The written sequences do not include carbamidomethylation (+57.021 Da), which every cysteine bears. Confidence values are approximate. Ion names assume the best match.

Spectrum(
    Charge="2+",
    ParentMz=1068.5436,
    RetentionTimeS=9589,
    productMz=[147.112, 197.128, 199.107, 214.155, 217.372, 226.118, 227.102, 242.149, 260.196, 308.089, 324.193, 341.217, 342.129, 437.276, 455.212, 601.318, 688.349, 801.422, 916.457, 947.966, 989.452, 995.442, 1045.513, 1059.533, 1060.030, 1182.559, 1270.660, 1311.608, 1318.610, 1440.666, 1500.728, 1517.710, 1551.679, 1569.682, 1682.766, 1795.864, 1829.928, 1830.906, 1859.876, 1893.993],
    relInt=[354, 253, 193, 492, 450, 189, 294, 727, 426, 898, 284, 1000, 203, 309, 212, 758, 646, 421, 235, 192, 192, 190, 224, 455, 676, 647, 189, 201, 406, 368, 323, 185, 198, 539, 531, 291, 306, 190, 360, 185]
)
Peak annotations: y1 +K = 147.112; y2 +L = 260.196; y5 +PED = 601.318; y6 +S = 688.349; y8 +DI = 916.457; y9 +E = 1045.513; y10 +H = 1182.559; y11 +E = 1311.608; y13 +EE = 1569.682; y14 +L = 1682.766; y15 +I = 1795.864; y16^2 +V = 947.966; b2 +QL = 242.149; b3 +V = 341.217; y13-H2O = 1551.679; b3-NH3 = 324.193; b4-NH3 = 437.276; b11-NH3 = 1318.610; a2 = 214.155; parent-H2O^2 = 1059.533; parent-NH3^2 = 1060.030; int PE-CO = 199.107; int PE = 227.102; int PED = 342.129; int PEDL = 455.212
Leading candidate: QLVILEEEHEDISPEDLK (prob. 99%)
Mods: none
Molecular formula: C93H150N22O35
Share of listed intensity explained: 69%
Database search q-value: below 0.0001
Protein match: Glia maturation factor (gmfb, Q7ZUD3)
Position in protein: 41-58
Measured neutral mass: 2135.073 Da

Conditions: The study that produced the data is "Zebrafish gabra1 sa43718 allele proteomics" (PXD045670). The sample under study is from Danio rerio. Conditions of this sample: material: whole brain homogenate. The peptides come from proteins digested with trypsin. The spectra were recorded on Q Exactive.